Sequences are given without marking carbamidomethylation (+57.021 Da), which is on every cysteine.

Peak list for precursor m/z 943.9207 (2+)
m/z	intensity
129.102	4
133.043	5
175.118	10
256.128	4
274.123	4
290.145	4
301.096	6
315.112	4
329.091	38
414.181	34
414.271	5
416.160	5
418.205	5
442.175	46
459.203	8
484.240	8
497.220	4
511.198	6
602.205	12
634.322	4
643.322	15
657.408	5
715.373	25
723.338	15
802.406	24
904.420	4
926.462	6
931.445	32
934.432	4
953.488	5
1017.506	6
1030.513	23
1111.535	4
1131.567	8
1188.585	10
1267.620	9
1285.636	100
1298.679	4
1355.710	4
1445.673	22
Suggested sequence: CN[Ammonia-loss]AICPGTVESPSLQDR (medium)
Annotation: 133.043 -> a1; 175.118 -> y1; 256.128 -> int(PGT); 274.123 -> int(IC); 290.145 -> y2; 301.096 -> a3; 315.112 -> int(CPG); 329.091 -> b3; 414.181 -> a4; 416.160 -> int(CPGT); 418.205 -> y3; 442.175 -> b4; 484.240 -> int(PGTVE); 602.205 -> b5; 634.322 -> y12-H2O++; 643.322 -> y12++; 715.373 -> y6; 723.338 -> y13++; 802.406 -> y7; 931.445 -> y8; 1030.513 -> y9; 1131.567 -> y10; 1188.585 -> y11; 1267.620 -> y12-H2O; 1285.636 -> y12; 1445.673 -> y13

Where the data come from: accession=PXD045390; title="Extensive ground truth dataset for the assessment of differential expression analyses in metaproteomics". Enzyme: trypsin. Precursors were fragmented using HCD; instrument: Orbitrap Exploris 480.